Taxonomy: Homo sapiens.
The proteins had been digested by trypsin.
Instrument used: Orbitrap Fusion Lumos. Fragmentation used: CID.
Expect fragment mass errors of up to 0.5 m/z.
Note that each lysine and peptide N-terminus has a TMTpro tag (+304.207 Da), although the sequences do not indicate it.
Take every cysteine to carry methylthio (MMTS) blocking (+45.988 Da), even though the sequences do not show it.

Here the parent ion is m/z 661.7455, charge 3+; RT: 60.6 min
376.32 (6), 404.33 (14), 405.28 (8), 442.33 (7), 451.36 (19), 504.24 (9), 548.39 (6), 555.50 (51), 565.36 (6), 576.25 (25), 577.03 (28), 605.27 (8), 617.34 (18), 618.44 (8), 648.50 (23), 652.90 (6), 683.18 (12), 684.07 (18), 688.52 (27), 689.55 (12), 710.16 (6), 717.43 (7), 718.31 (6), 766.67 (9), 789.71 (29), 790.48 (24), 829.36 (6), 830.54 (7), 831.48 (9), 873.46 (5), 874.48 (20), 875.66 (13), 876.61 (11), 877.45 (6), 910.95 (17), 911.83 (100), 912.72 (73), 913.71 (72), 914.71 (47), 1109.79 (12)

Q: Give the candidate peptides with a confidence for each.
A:
1. GAAIAWPEKK: 0.99

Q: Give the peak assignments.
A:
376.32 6 ?
404.33 14 ?
405.28 8 ?
442.33 7 y2++
451.36 19 y1
504.24 9 b3
548.39 6 ?
555.50 51 y4++
565.36 6 ?
576.25 25 ?
577.03 28 ?
605.27 8 ?
617.34 18 b4
618.44 8 b4 isotope
648.50 23 y5++
652.90 6 ?
683.18 12 ?
684.07 18 y6++
688.52 27 b5
689.55 12 b5 isotope
710.16 6 ?
717.43 7 ?
718.31 6 ?
766.67 9 ?
789.71 29 ?
790.48 24 ?
829.36 6 ?
830.54 7 ?
831.48 9 ?
873.46 5 ?
874.48 20 b6
875.66 13 b6 isotope
876.61 11 ?
877.45 6 ?
910.95 17 ?
911.83 100 ?
912.72 73 ?
913.71 72 ?
914.71 47 ?
1109.79 12 y4